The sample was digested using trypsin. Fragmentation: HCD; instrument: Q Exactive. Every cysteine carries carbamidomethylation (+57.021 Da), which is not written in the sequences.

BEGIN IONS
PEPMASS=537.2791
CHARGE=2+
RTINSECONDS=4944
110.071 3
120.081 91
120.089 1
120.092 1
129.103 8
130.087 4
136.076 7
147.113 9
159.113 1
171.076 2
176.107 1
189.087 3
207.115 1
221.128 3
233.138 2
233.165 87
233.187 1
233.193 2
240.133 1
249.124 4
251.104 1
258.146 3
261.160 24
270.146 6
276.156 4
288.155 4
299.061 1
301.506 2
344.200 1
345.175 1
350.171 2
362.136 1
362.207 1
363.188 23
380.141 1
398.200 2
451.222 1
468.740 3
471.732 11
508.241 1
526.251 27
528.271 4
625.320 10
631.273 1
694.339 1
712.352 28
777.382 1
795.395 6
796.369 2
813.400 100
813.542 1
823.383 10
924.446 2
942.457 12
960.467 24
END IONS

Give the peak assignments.
y_1 (147.113), y_2 (276.156), y_3 (363.188), y_4 (526.251), y_5 (625.320), y_6 (712.352), y_7 (813.400), y_8 (960.467), b_2 (261.160), b_3 (362.207), y_1-H2O (129.103), y_1-NH3 (130.087), y_2-H2O (258.146), y_3-H2O (345.175), y_4-H2O (508.241), y_6-H2O (694.339), y_7-H2O (795.395), y_7-NH3 (796.369), y_7-H2O++ (398.200), y_8-H2O (942.457), y_8-H2O++ (471.732), b_3-H2O (344.200), a_2 (233.165), precursor-H2O++ (528.271), int. TS-H2O (171.076), int. TS (189.087), int. FT-CO (221.128), int. FT (249.124), int. YS (251.104), int. TSV-H2O (270.146), int. TSV (288.155), int. SVY (350.171), int. TSVY (451.222), immonium F (120.081), immonium Y (136.076)

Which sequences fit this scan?
- LFTSVYSEK (secure)

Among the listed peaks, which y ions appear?
y1, y2, y3, y4, y5, y6, y7 and y8.

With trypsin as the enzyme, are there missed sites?
None.

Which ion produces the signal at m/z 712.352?
m/z 712.352 is y_6: the last 6 residues (SVYSEK), charge 1+.